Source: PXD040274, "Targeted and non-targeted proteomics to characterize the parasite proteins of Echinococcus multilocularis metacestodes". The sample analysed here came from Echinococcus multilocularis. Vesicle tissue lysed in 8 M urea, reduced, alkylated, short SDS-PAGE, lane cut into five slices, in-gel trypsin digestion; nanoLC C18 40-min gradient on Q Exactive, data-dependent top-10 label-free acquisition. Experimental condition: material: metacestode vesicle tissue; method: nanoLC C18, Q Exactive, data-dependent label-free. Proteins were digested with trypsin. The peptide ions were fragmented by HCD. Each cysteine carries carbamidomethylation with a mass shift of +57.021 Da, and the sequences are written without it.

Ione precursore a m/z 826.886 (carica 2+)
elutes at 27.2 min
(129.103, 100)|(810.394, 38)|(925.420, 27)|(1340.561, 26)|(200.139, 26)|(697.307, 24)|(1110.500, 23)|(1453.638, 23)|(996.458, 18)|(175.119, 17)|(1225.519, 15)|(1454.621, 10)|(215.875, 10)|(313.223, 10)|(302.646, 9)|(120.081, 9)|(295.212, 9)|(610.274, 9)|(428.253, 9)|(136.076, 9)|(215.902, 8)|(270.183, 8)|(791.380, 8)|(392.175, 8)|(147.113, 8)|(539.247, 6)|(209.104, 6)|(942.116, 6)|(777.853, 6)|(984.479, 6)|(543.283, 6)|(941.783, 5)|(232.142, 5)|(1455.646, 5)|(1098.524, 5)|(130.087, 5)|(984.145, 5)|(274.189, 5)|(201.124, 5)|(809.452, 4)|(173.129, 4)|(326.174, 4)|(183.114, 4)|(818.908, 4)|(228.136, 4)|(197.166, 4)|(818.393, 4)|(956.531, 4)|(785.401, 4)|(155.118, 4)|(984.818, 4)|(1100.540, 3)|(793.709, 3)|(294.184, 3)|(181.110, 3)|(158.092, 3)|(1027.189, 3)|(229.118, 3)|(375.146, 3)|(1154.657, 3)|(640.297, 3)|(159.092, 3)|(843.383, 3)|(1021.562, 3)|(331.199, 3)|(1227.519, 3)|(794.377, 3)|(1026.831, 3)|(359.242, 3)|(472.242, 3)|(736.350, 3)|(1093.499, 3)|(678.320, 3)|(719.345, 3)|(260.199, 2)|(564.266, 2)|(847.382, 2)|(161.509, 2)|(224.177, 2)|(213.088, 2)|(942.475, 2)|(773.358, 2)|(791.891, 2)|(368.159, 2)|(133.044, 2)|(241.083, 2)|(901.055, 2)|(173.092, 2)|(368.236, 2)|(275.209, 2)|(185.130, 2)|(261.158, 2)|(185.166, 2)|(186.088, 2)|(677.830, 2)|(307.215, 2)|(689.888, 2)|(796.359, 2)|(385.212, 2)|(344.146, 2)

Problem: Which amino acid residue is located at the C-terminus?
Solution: Arginine [R].

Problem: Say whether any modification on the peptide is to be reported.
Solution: Negative.

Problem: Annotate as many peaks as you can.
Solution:
810.394 → y7
925.420 → y8
1340.561 → y12
200.139 → b2
697.307 → y6
1110.500 → y10
1453.638 → y13
996.458 → y9
175.119 → y1
1225.519 → y11
313.223 → b3
120.081 → F immonium
295.212 → b3-H2O
610.274 → y5
428.253 → b4
791.380 → y14^2
392.175 → y3
539.247 → y4
543.283 → b5
232.142 → y2
201.124 → int LS
173.129 → int LS-CO
183.114 → b2-NH3
158.092 → y1-NH3
229.118 → int LD
375.146 → y3-NH3
640.297 → b6-NH3
843.383 → b8
472.242 → int KLDD
133.044 → C(cam) immonium
186.088 → int NA
344.146 → int LDD

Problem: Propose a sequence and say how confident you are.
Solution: AKLDDNADLSAFCGR (99%)

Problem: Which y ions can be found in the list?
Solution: y1, y2, y3, y4, y5, y6, y7, y8, y9, y10, y11, y12, y13 and y14.

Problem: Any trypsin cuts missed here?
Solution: Uncut after K2; total 1.

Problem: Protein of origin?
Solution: Isocitrate dehydrogenase [NADP] (EmuJ_001068500, A0A068YDW6), residues 354 to 368.

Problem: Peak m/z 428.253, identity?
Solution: m/z 428.253, ion b4, the first 4 residues (AKLD), charge 1+.